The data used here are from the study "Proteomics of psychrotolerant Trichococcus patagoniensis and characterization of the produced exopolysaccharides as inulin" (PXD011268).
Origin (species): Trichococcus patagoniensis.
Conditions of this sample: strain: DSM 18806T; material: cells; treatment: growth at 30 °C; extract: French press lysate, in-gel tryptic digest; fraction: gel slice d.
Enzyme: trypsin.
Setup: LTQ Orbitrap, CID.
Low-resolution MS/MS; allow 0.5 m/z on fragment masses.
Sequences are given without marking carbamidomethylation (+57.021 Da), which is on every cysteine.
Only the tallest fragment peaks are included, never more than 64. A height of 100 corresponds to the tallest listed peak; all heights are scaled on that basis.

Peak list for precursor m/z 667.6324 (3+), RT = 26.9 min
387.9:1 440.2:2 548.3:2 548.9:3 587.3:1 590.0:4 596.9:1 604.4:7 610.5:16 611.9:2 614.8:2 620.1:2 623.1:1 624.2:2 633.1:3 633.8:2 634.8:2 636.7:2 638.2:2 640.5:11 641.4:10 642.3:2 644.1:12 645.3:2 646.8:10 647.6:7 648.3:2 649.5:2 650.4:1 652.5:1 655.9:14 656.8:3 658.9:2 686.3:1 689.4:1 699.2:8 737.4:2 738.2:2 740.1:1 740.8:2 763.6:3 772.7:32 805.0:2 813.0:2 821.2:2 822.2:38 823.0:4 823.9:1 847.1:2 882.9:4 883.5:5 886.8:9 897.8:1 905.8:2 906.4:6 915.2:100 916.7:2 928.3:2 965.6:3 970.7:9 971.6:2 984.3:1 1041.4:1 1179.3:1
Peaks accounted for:
440.2 b5-18
590.0 y10^2+
610.5 y16^3+
644.1 y17^3+
699.2 y12^2+
772.7 y13^2+
822.2 y14^2+
883.5 y7
886.8 y15^2+
915.2 y16^2+
965.6 y17^2+
First choice: ATGEVM[Oxidation]AM[Oxidation]GHTFEESMLK
ID confidence: probable
Other candidates: ATGEVM[Oxidation]AMGHTFEESM[Oxidation]LK, outside chance
Mods: oxidation on M6 and oxidation on M8
Molecular formula: C83H133N21O30S3
Monoisotopic mass: 1999.8689 Da
Explained intensity: 59%
Bonds covered: 8 of 17
Neutral mass: 1999.875 Da